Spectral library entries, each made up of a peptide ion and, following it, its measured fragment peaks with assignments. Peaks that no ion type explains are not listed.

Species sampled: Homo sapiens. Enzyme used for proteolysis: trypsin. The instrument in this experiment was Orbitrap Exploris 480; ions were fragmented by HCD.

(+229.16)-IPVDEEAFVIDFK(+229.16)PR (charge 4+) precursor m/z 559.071
343.253  100.0 = b1+,
120.081  81.1 = imm(F),
654.404  71.6 = b4+,
783.442  59.0 = b5+,
625.878  52.6 = y8++,
388.753  51.2 = y4++,
230.171  50.1 = tag ion,
502.809  45.9 = y6++,
552.344  38.0 = y7++,
539.377  37.2 = b3+,
219.113  23.7 = int(AF),
891.528  19.9 = y5+,
1004.623  19.4 = y6+,
245.080  16.3 = int(DE),
272.175  15.8 = y2+,
247.143  15.2 = int(FV),
191.117  15.0 = int(AF-CO),
1103.684  14.6 = y7+,
776.492  14.0 = y4+,
315.260  13.1 = a1+,
661.393  12.5 = y9++
Reliability: 0.99

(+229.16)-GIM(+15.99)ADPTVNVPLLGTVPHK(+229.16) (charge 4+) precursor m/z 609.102
733.376  100.0 = b5+,
376.276  78.1 = y1+,
669.378  63.9 = b5-CH4SO+,
230.170  42.0 = tag ion,
513.333  39.5 = y2+,
211.144  38.7 = int(PL),
400.278  38.0 = b2+,
183.149  34.5 = int(PL-CO),
547.308  32.7 = b3+,
305.698  27.7 = y3++,
867.524  25.1 = y6+,
596.379  24.3 = y9++ isotope,
913.468  23.3 = b7-H2O+,
490.809  20.5 = y7++,
595.878  20.1 = y9++,
186.124  17.9 = int(VN-CO),
257.171  17.8 = y2++,
618.356  17.6 = b4+,
931.484  14.3 = b7+,
412.220  14.2 = int(PTVN),
171.113  12.6 = int(LG),
324.229  12.3 = int(PLL),
372.282  10.8 = a2+,
482.300  10.1 = y7-NH3++,
434.269  9.2 = y6++,
214.120  9.0 = int(VN),
187.072  8.9 = int(AD),
201.122  7.6 = int(TV),
709.451  7.3 = y4+,
110.072  7.3 = imm(H)
Reliability: 0.99

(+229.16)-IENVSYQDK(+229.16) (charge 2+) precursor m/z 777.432
230.170  100.0 = tag ion,
376.275  64.1 = y1+,
586.338  39.8 = b3+,
869.455  36.2 = y5+,
472.296  32.5 = b2+,
1178.587  26.1 = b8+,
685.409  25.2 = b4+,
315.259  24.2 = a1+,
343.252  23.3 = b1+,
772.441  20.0 = b5+,
768.919  19.9 = prec-NH3++,
657.415  19.0 = a4+,
1211.606  16.6 = y8+,
1082.571  16.0 = y7+,
619.364  15.5 = y3+,
491.302  15.3 = y2+,
782.431  13.1 = y4+,
935.504  12.0 = b6+,
968.521  10.5 = y6+,
444.301  8.2 = a2+,
1063.561  7.5 = b7+,
754.428  6.4 = b5-H2O+,
558.342  6.3 = a3+,
907.512  5.6 = a6+,
917.481  5.3 = b6-H2O+,
768.424  4.6 = prec-H2O++,
1193.598  4.0 = y8-H2O+,
602.336  2.7 = y3-NH3+,
1194.584  2.5 = y8-NH3+,
1065.543  2.5 = y7-NH3+,
136.076  2.3 = imm(Y),
244.092  2.3 = int(EN),
851.446  2.3 = y5-H2O+
Reliability: 0.99

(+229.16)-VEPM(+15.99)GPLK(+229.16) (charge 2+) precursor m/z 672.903
640.901  100.0 = prec-CH4SO++,
823.523  34.8 = y6-CH4SO+,
230.170  33.4 = tag ion,
458.280  31.2 = b2+,
301.244  21.1 = a1+,
329.238  18.9 = b1+,
376.275  14.2 = y1+,
643.433  13.9 = y4+,
430.287  11.1 = a2+,
952.568  9.2 = y7-CH4SO+,
586.412  9.0 = y3+,
887.525  5.5 = y6+,
726.472  5.2 = y5-CH4SO+,
695.395  3.3 = b5-CH4SO+,
638.366  3.1 = b4-CH4SO+,
527.340  2.3 = a3+,
555.332  2.3 = b3+,
905.528  2.2 = b7-CH4SO+,
663.890  1.9 = prec-H2O++,
444.263  1.6 = y6++,
1016.557  1.1 = y7+
Reliability: 0.99

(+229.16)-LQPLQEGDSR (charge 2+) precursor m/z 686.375
262.151  100.0 = y2+,
230.170  69.9 = tag ion,
471.312  47.1 = b2+,
343.254  35.6 = b1+,
315.259  24.5 = a1+,
175.119  16.5 = y1+,
901.441  15.6 = y8+,
245.124  11.2 = y2-NH3+,
434.199  10.1 = y4+,
339.201  9.8 = int(QPL),
158.092  9.2 = y1-NH3+,
681.447  8.2 = b4+,
443.318  6.9 = a2+,
810.507  6.6 = b5+ isotope,
809.506  6.6 = b5+,
1012.470  6.1 = y9-NH3+,
1029.486  6.0 = y9+,
112.087  5.9 = imm(R-NH3),
691.295  5.1 = y6+
Reliability: 0.99